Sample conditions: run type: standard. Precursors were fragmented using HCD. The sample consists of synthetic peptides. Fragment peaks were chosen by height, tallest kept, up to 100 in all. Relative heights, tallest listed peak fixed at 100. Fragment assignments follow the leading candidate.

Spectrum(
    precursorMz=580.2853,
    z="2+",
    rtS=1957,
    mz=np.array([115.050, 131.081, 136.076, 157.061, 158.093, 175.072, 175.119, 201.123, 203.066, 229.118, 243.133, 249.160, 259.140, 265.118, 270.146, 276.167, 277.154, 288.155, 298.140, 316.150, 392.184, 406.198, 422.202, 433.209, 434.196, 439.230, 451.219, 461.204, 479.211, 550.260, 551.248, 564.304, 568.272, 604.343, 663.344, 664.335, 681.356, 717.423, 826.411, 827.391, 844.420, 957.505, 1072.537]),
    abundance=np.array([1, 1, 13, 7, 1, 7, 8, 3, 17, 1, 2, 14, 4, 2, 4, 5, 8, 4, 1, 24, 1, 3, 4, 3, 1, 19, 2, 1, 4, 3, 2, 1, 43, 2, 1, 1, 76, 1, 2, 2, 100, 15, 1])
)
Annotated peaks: 175.119 = y1 | 276.167 = y2 | 439.230 = y3 | 568.272 = y4 | 681.356 = y5 | 844.420 = y6 | 957.505 = y7 | 1072.537 = y8 | 203.066 = b2 | 316.150 = b3 | 479.211 = b4 | 158.093 = y1-NH3 | 259.140 = y2-NH3 | 422.202 = y3-NH3 | 550.260 = y4-H2O | 551.248 = y4-NH3 | 663.344 = y5-H2O | 664.335 = y5-NH3 | 826.411 = y6-H2O | 827.391 = y6-NH3 | 298.140 = b3-H2O | 461.204 = b4-H2O | 175.072 = a2 | 288.155 = a3 | 451.219 = a4 | 201.123 = internal-DI-CO | 229.118 = internal-DI | 243.133 = internal-LE | 249.160 = internal-IY-CO | 265.118 = internal-YT | 277.154 = internal-IY | 392.184 = internal-DIY | 406.198 = internal-YLE | 136.076 = imm. Y
Interpretation: SDIYLEYTR (near certain)
Chemical formula: C52H78N12O18 | Monoisotopic mass: 1158.5557 Da | Bond coverage: 8 of 8